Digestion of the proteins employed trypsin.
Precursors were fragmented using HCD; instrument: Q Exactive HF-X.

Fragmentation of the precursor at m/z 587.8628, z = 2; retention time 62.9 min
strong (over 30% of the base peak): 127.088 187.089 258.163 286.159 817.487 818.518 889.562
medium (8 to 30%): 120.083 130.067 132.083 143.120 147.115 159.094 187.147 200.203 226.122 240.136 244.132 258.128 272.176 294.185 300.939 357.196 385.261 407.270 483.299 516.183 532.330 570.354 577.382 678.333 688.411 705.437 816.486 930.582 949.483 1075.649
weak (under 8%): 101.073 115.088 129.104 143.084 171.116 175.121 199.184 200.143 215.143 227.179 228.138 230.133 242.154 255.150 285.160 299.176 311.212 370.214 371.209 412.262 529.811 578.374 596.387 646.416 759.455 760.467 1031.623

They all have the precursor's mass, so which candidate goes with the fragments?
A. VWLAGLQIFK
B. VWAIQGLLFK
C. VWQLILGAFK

Choice B, VWAIQGLLFK.

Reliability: almost certain
Annotation:
| m/z | ion |
|---|---|
| 101.073 | imm. Q |
| 120.083 | imm. F |
| 129.104 | y1-18 |
| 143.120 | internal-GL-28 |
| 147.115 | y1 |
| 159.094 | imm. W |
| 171.116 | internal-GL |
| 199.184 | internal-LL-28 |
| 227.179 | internal-LL |
| 230.133 | internal-WA-28 |
| 242.154 | internal-IQ |
| 258.128 | internal-WA |
| 258.163 | a2 |
| 286.159 | b2 |
| 294.185 | y2 |
| 299.176 | internal-IQG |
| 357.196 | b3 |
| 370.214 | internal-AIQG |
| 407.270 | y3 |
| 412.262 | internal-IQGL |
| 529.811 | y9-17^2 |
| 577.382 | y5 |
| 688.411 | y6-17 |
| 705.437 | y6 |
| 818.518 | y7 |
| 889.562 | y8 |
| 1075.649 | y9 |